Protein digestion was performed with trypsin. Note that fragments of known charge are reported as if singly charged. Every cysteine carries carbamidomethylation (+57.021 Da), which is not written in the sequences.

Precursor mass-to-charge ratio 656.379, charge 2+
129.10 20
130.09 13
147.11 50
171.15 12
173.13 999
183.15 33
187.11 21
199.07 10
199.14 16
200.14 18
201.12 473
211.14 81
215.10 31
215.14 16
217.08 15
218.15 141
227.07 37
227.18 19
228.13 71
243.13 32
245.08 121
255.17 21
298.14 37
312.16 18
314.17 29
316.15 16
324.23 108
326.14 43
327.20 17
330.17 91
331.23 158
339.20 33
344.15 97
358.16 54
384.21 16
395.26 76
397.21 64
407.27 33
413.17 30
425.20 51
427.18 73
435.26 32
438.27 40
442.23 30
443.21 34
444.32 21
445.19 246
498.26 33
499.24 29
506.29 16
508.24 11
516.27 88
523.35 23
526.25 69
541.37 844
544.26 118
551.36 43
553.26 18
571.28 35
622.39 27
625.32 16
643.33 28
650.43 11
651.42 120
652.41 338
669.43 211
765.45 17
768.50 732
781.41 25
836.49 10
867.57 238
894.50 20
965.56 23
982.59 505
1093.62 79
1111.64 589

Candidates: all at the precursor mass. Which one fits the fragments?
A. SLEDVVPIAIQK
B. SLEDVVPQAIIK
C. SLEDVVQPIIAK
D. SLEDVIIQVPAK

Answer: C, SLEDVVQPIIAK.

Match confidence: 0.99
Peak labels: 147.11 (y1 +K), 218.15 (y2 +A), 331.23 (y3 +I), 444.32 (y4 +I), 541.37 (y5 +P), 669.43 (y6 +Q), 768.50 (y7 +V), 867.57 (y8 +V), 982.59 (y9 +D), 1111.64 (y10 +E), 201.12 (b2 +SL), 330.17 (b3 +E), 445.19 (b4 +D), 544.26 (b5 +V), 643.33 (b6 +V), 129.10 (y1-H2O), 130.09 (y1-NH3), 200.14 (y2-H2O), 652.41 (y6-NH3), 965.56 (y9-NH3), 1093.62 (y10-H2O), 312.16 (b3-H2O), 427.18 (b4-H2O), 526.25 (b5-H2O), 625.32 (b6-H2O), 173.13 (a2), 516.27 (a5), 171.15 (internal-VV-CO), 183.15 (internal-PI-CO), 187.11 (internal-DV-CO), 199.14 (internal-VV), 211.14 (internal-PI), 215.10 (internal-DV), 215.14 (internal-LE-CO), 217.08 (internal-ED-CO), 227.07 (internal-ED-H2O), 227.18 (internal-II), 228.13 (internal-VQ), 243.13 (internal-LE), 245.08 (internal-ED), 314.17 (internal-DVV), 324.23 (internal-PII), 326.14 (internal-EDV-H2O), 327.20 (internal-VVQ), 339.20 (internal-QPI), 344.15 (internal-EDV), 358.16 (internal-LED), 395.26 (internal-PIIA), 438.27 (internal-VQPI), 442.23 (internal-DVVQ), 443.21 (internal-EDVV)